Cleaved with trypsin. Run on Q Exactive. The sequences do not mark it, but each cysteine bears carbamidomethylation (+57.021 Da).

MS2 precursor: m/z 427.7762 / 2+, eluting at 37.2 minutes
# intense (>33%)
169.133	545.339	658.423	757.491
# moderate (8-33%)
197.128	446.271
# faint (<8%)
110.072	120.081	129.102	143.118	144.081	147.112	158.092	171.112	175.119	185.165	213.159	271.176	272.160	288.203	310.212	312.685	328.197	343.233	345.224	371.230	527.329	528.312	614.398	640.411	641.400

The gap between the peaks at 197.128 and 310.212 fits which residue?
A gap of 113.084 fits leucine or isoleucine (L/I), residue mass 113.084.

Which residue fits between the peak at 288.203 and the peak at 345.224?
Gap 57.021: glycine (G), residue mass 57.021.

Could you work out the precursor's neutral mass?
853.538 Da, i.e. (m/z − 1.00728) × 2.

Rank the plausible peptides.
#1 PVIVTGLR 99%

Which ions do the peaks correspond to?
y1 175.119
y2 288.203
y3 345.224
y4 446.271
y5 545.339
y6 658.423
y7 757.491
b2 197.128
b3 310.212
y1-NH3 158.092
y2-NH3 271.176
y3-NH3 328.197
y5-H2O 527.329
y5-NH3 528.312
y6-H2O 640.411
y6-NH3 641.400
a2 169.133
internal GL-CO 143.118
internal GL 171.112
internal VI-CO 185.165
internal VI 213.159
internal TGL 272.160
internal IVTG 371.230